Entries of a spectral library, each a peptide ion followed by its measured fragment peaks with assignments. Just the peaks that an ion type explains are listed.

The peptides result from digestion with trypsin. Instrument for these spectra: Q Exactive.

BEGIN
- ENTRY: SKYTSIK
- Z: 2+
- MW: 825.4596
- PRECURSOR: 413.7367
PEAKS
m/z 129.102 intensiteit 999 y1-H2O
m/z 611.340 intensiteit 458 y5
m/z 84.081 intensiteit 447 imm. K-NH3
m/z 86.097 intensiteit 193 imm. L/I
m/z 147.113 intensiteit 143 y1
m/z 130.087 intensiteit 131 y1-NH3
m/z 448.278 intensiteit 86 y4
m/z 136.076 intensiteit 75 imm. Y
m/z 347.229 intensiteit 59 y3
m/z 216.135 intensiteit 53 b2
m/z 74.061 intensiteit 24 imm. T
END
Estimated confidence: fairly confident, 95%

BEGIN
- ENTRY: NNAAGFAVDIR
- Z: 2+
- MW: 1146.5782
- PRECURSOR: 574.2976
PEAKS
m/z 288.203 intensiteit 999 y2
m/z 777.430 intensiteit 464 y7
m/z 229.094 intensiteit 432 b2
m/z 848.466 intensiteit 383 y8
m/z 212.067 intensiteit 293 b2-NH3
m/z 175.119 intensiteit 257 y1
m/z 143.118 intensiteit 214 int(AV-CO)
m/z 171.113 intensiteit 206 int(AV)
m/z 300.130 intensiteit 201 b3
m/z 120.081 intensiteit 182 imm. F
m/z 283.103 intensiteit 142 b3-NH3
m/z 720.401 intensiteit 78 y6
m/z 186.089 intensiteit 69 int(NA)
m/z 158.092 intensiteit 66 y1-NH3
m/z 276.134 intensiteit 61 int(AGF)
m/z 271.177 intensiteit 43 y2-NH3
m/z 282.123 intensiteit 42 b3-H2O
m/z 347.170 intensiteit 32 int(AAGF)
END
Estimated confidence: confident, 99%

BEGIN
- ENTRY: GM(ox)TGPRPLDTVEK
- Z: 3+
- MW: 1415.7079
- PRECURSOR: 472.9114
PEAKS
m/z 129.103 intensiteit 999 y1-H2O
m/z 1111.612 intensiteit 909 y10
m/z 130.087 intensiteit 845 y1-NH3
m/z 258.145 intensiteit 822 y2-H2O
m/z 147.113 intensiteit 775 y1
m/z 1212.658 intensiteit 638 y11
m/z 102.055 intensiteit 593 imm. E
m/z 276.156 intensiteit 401 y2
m/z 205.065 intensiteit 385 b2
m/z 141.066 intensiteit 373 b2-CH4SO
m/z 1054.586 intensiteit 320 y9
m/z 877.450 intensiteit 287 b9-CH4SO
m/z 476.274 intensiteit 235 y4
m/z 375.224 intensiteit 130 y3
m/z 801.434 intensiteit 117 y7
m/z 597.828 intensiteit 102 y11-H2O²⁺
m/z 591.298 intensiteit 76 y5
m/z 579.329 intensiteit 76 int(PRPLD)
m/z 242.114 intensiteit 68 b3-CH4SO
m/z 412.232 intensiteit 59 int(TGPR)
m/z 112.087 intensiteit 54 imm. R-NH3
m/z 306.113 intensiteit 52 b3
END
Estimated confidence: confident, 99%

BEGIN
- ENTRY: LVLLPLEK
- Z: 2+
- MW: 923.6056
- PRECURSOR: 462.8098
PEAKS
m/z 486.290 intensiteit 999 y4
m/z 185.164 intensiteit 867 a2
m/z 213.159 intensiteit 277 b2
m/z 340.186 intensiteit 232 int(PLE)
m/z 258.144 intensiteit 229 y2-H2O
m/z 211.143 intensiteit 215 int(LP)
m/z 276.155 intensiteit 206 y2
m/z 183.149 intensiteit 204 int(LP-CO)
m/z 129.102 intensiteit 178 y1-H2O
m/z 712.458 intensiteit 153 y6
m/z 130.086 intensiteit 142 y1-NH3
m/z 599.372 intensiteit 123 y5
m/z 389.238 intensiteit 97 y3
m/z 147.113 intensiteit 92 y1
m/z 199.180 intensiteit 88 int(LL-CO)
m/z 453.269 intensiteit 47 int(LPLE)
m/z 324.226 intensiteit 47 int(LLP)
m/z 468.284 intensiteit 37 y4-H2O
m/z 227.176 intensiteit 19 int(LL)
m/z 102.055 intensiteit 14 imm. E
END
Estimated confidence: confident, 99%

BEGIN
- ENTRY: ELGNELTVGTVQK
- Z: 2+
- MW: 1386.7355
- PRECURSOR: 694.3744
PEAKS
m/z 215.139 intensiteit 999 a2
m/z 532.307 intensiteit 624 y5
m/z 732.423 intensiteit 622 y7
m/z 258.144 intensiteit 394 y2-NH3
m/z 225.122 intensiteit 356 b2-H2O
m/z 525.228 intensiteit 335 b5-H2O
m/z 845.507 intensiteit 317 y8
m/z 631.376 intensiteit 310 y6
m/z 275.171 intensiteit 296 y2
m/z 172.071 intensiteit 265 int(GN)
m/z 374.239 intensiteit 199 y3
m/z 257.160 intensiteit 196 y2-H2O
m/z 301.113 intensiteit 191 int(GNE)
m/z 102.055 intensiteit 164 a1
m/z 1145.610 intensiteit 147 y11
m/z 397.171 intensiteit 139 b4-NH3
m/z 129.102 intensiteit 137 y1-H2O
m/z 147.112 intensiteit 129 y1
m/z 475.287 intensiteit 120 y4
m/z 243.133 intensiteit 108 b2
m/z 974.545 intensiteit 105 y9
m/z 228.133 intensiteit 103 int(VQ)
m/z 396.186 intensiteit 103 b4-H2O
m/z 244.092 intensiteit 98 int(NE)
m/z 130.086 intensiteit 88 y1-NH3
m/z 173.128 intensiteit 83 int(TV-CO)
m/z 514.300 intensiteit 75 y5-H2O
m/z 201.123 intensiteit 74 int(TV)
m/z 101.071 intensiteit 64 imm. Q
m/z 226.082 intensiteit 61 int(NE-H2O)
m/z 359.190 intensiteit 57 int(TVGT)
m/z 386.204 intensiteit 57 a4
m/z 956.534 intensiteit 56 y9-H2O
m/z 414.196 intensiteit 49 b4
m/z 285.155 intensiteit 38 int(LGN)
m/z 282.144 intensiteit 34 b3-H2O
m/z 714.411 intensiteit 33 y7-H2O
m/z 283.102 intensiteit 33 int(GNE-H2O)
END
Estimated confidence: confident, 99%